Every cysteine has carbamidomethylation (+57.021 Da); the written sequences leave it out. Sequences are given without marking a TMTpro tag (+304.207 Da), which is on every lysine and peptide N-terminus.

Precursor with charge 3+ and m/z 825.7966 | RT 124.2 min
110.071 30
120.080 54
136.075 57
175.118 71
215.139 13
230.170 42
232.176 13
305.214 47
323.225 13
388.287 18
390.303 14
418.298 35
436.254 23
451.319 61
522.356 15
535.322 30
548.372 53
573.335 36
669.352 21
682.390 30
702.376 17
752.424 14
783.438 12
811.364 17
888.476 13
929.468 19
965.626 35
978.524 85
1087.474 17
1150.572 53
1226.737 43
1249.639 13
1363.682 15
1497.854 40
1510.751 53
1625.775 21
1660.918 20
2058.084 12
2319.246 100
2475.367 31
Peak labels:
- 175.118: y1
- 573.335: y5
- 702.376: y6
- 978.524: y8
- 1150.572: y10
- 1249.639: y11
- 1363.682: y12
- 1510.751: y13
- 1625.775: y14
- 2058.084: y15
- 418.298: b1
- 965.626: b3
- 1226.737: b5
- 1497.854: b8
- 1660.918: b9
- 390.303: a1
- 2475.367: p
- 120.080: imm(F)
- 136.075: imm(Y)
- 305.214: cleaved tag
Top candidate: LKDFNVGDYIEAVLDR
Posterior probability: 99%
Mods: only the fixed ones
Calculated mass: 2474.3666 Da
Bond coverage: 11 of 15
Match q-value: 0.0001
Organism: Mus musculus
Precursor neutral mass: 2474.368 Da
Order taken from the database: G7-D8, A12-D15

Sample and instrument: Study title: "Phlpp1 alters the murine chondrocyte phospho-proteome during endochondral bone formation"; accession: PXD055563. Organism of origin: Mus musculus. Conditions of this sample: material: chondrocytes; extract: total protein (unenriched); fraction: 12. Cleaved with trypsin. MS used: Orbitrap Fusion Lumos.